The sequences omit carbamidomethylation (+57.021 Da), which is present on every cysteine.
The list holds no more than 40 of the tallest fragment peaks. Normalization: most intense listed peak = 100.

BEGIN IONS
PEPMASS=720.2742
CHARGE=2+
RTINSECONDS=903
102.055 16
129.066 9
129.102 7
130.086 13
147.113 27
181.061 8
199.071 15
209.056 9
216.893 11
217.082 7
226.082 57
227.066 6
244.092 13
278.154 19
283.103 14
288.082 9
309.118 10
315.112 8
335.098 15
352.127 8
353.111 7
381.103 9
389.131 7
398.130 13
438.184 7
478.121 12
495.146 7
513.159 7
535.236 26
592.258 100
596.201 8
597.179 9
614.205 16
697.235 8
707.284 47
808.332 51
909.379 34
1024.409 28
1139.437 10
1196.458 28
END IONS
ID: ENGDDTTDGPCMK [confident]
Backbone bonds with an ion: 11 of 12; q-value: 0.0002; Residues the ladder does not order: E1-N2
Fragment annotation:
y5	592.258
b2-18	226.082
y7	808.332
y6	707.284
y8	909.379
y9	1024.409
y11	1196.458
y1	147.113
y4	535.236
y2	278.154
b6-18	614.205
a1	102.055
internal DT-18	199.071
b3-18	283.103
b4-18	398.130
b2	244.092
y1-17	130.086
y10	1139.437
internal GDD	288.082
internal GPC	315.112
internal PCM	389.131
b5-18	513.159
internal DT	217.082
y3	438.184
y1-18	129.102
b2-17	227.066

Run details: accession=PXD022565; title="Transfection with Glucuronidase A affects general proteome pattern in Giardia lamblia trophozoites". The material is from Giardia duodenalis assemblage B. The sample: strain: WBC6; material: trophozoites; genotype: wild type (untransfected); medium: modified TYI-S-33. Cleaved with trypsin. These are HCD spectra acquired on Q Exactive HF.